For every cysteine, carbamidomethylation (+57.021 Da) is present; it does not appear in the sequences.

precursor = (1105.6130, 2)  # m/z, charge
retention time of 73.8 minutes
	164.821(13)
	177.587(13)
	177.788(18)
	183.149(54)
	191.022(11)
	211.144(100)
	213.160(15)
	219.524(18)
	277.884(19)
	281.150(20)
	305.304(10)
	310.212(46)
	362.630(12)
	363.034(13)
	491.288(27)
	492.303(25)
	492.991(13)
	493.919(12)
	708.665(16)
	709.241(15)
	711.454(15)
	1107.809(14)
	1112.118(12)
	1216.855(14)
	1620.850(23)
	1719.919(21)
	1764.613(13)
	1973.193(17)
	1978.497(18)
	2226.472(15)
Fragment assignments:
281.15 → y2
491.29 → y4
213.16 → b2
1620.85 → b14
1719.92 → b15
Best hit: IVLLDESFHPLNELVPLVY - 60%
Measured neutral mass: 2209.211 Da

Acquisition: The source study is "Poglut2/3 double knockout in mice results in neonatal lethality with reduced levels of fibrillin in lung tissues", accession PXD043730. The analysed material came from Mus musculus. Proteolysis: trypsin. Instrument and fragmentation method: Q Exactive, HCD.